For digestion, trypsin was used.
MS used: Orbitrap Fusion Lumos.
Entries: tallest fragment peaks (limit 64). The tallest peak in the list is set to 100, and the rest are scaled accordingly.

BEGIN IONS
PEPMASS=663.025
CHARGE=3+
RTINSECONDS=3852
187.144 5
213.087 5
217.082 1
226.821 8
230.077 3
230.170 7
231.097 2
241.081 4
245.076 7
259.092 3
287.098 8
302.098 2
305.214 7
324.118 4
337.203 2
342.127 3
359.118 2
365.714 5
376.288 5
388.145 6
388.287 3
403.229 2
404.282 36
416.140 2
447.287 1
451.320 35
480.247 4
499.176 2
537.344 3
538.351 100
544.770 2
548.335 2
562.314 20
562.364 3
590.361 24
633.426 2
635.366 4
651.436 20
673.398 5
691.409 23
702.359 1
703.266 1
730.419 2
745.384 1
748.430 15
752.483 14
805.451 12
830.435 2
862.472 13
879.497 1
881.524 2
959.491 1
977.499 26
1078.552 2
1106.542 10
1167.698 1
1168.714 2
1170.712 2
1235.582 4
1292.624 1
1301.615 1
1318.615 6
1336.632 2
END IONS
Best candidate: [+304.2071]-VWTGGGDEETLSK[+304.2071] 0.99
Mods: a TMTpro tag on the N-terminus and a TMTpro tag on K13
Chemical formula: C75[13C]14H141N17[15N]4O29
Theoretical neutral mass: 1986.0555 Da
Share of listed intensity explained: 81%
Backbone bonds with an ion: 12 of 12
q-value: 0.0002
Neutral mass: 1986.053 Da
Order taken from the database: none
Annotated peaks:
451.320: y1
538.351: y2
651.436: y3
752.483: y4
881.524: y5
404.282: b1
590.361: b2
691.409: b3
748.430: b4
805.451: b5
862.472: b6
977.499: b7
1106.542: b8
1235.582: b9
1336.632: b10
633.426: y3-H2O
673.398: b3-H2O
730.419: b4-H2O
959.491: b7-H2O
1318.615: b10-H2O
376.288: a1
562.364: a2
1078.552: a8
213.087: internal ET-H2O
217.082: internal DE-CO
230.077: internal GGD
231.097: internal ET
241.081: internal EE-H2O
245.076: internal DE
259.092: internal EE
287.098: internal GGGD
302.098: internal GDE
359.118: internal GGDE
305.214: tag ion